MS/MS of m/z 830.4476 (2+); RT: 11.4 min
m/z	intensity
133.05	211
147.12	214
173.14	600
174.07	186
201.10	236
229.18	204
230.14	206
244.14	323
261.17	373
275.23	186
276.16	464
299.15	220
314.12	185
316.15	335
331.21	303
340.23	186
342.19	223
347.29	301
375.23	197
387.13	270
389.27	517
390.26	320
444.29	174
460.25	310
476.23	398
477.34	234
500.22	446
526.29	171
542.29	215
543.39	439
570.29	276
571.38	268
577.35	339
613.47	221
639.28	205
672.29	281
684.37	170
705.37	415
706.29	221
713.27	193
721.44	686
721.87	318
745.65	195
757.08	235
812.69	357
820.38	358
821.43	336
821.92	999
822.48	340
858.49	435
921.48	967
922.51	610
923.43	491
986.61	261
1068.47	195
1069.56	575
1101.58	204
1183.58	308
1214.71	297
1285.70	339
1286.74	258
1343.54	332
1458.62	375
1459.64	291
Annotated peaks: 147.12 y1 | 275.23 y2 | 389.27 y4 | 460.25 y5 | 672.29 y7 | 858.49 y9 | 986.61 y10 | 1214.71 y12 | 1285.70 y13 | 721.44 y15²⁺ | 757.08 y16²⁺ | 276.16 b3 | 375.23 b4 | 1101.58 b11 | 314.12 y3-H2O | 201.10 b2-H2O | 542.29 b6-H2O or y6-NH3 | 1286.74 y13+i
Likeliest peptide: FAGVANNKGELVAGGQK
Match probability: 99%
PTMs: none; Molecular formula: C72H118N22O23; Calculated mass: 1658.8740 Da; Mass error: +4.0 ppm; Source protein: Roadblock/LAMTOR2 domain-containing protein (Nmar_0589, A9A356); Position in protein: 21-37; Observed mass: 1658.881 Da; Residues whose order the peaks leave open: G9-E10

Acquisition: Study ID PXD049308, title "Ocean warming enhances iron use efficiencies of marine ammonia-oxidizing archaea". The sample originates from Nitrosopumilus maritimus SCM1. The proteins had been digested by trypsin. These spectra were measured on Orbitrap Fusion. Fragment m/z values are accurate only to about 0.5.